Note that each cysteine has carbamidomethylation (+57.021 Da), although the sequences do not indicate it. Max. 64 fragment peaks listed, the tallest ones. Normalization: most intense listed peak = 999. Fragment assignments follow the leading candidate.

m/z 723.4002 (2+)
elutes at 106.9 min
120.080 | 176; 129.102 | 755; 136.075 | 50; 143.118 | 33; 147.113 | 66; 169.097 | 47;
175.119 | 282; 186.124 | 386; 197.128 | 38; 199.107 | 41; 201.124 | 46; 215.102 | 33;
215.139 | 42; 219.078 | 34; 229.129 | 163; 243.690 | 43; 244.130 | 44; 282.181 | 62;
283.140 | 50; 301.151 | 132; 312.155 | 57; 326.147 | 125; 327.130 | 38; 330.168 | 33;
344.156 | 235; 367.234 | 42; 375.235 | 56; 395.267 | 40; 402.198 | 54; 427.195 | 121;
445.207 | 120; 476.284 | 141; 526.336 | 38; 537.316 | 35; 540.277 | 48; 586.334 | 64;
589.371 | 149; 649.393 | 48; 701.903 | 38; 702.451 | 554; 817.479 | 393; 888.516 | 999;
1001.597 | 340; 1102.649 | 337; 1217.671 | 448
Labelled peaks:
- y1 +R, 175.12
- y3 +SI, 375.24
- y4 +T, 476.28
- y5 +I, 589.37
- y6 +I, 702.45
- y7 +D, 817.48
- y8 +A, 888.52
- y9 +I, 1001.60
- y10 +T, 1102.65
- y11 +D, 1217.67
- b2 +[+43.0058]-GK, 229.13
- b3 +D, 344.16
- b4 +T, 445.21
- b3-H2O, 326.15
- b3-NH3, 327.13
- b4-H2O, 427.20
- b5-H2O, 540.28
- internal TI-H2O, 197.13
- internal SI, 201.12
- internal TI, 215.14
- internal KD, 244.13
- internal DTI-H2O, 312.16
- internal DTI, 330.17
Best candidate: [+43.0058]-GKDTIADIITSIR
How sure: more likely than not
Also possible: GK[+43.0058]DTIADIITSIR (less likely)
Too few site-determining ions to place the modification firmly.
Organism: Arabidopsis thaliana

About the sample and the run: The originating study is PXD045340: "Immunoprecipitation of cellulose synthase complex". The analysed material came from Arabidopsis thaliana. Sample details: material: seedlings; genotype: expressing LTi6b-GFP; treatment: control bait LTi6b-GFP; time: 10 days old; extract: GFP-Trap immunoprecipitation, on-bead trypsin digest. Protease: trypsin. Instrument used: Q Exactive. Fragmentation used: HCD.